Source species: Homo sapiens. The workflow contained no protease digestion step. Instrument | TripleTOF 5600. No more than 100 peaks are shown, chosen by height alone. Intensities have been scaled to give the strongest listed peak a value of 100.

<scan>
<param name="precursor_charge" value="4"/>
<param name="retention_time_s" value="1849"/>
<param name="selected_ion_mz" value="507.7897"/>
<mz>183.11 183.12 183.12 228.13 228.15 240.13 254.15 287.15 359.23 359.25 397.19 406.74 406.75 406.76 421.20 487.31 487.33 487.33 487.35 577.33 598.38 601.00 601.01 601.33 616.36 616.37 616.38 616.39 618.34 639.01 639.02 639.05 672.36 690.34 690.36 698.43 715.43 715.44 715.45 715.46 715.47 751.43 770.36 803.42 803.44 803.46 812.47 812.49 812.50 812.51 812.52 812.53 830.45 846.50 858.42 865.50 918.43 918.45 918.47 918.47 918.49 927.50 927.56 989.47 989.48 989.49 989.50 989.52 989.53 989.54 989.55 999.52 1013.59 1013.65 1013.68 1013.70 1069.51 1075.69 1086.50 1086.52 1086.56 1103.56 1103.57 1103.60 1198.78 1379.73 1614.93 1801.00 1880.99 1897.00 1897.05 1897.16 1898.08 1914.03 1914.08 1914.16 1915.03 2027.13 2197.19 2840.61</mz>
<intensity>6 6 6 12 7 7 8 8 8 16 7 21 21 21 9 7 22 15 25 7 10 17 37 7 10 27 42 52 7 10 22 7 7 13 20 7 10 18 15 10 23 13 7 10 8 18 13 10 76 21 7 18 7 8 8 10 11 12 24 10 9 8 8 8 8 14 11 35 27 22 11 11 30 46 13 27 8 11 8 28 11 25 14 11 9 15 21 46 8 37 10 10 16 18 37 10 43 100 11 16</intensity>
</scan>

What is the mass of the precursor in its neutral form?
Result 2027.130 Da; calc: (m/z − 1.00728) × 4.

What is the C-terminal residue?
Arginine [R].

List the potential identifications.
- LNADLFRGTLDPVEKALR, 98%

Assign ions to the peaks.
| m/z | ion |
|---|---|
| 359.23 | y3 |
| 406.75 | y7++ |
| 487.33 | y4 |
| 577.33 | y15+++ |
| 598.38 | y5-H2O |
| 601.00 | y16+++ |
| 601.33 | y16+++ isotope |
| 616.38 | y5 |
| 639.02 | y17+++ |
| 698.43 | y6-NH3 |
| 715.44 | y6 |
| 751.43 | y13++ |
| 812.50 | y7 |
| 830.45 | b7 |
| 918.49 | b17-H2O++ |
| 1614.93 | y14 |
| 1801.00 | y16 |
| 1897.05 | y17-H2O |
| 1898.08 | y17-H2O isotope |
| 1915.03 | y17 |

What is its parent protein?
Heat shock cognate 71 kDa protein (HSPA8, P11142), residues 305 to 322.

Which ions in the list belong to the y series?
y3, y4, y5, y6, y7, y13, y14, y15, y16 and y17.

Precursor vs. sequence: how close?
Referenced to the computed m/z of 507.7864, the error is +6.6 ppm.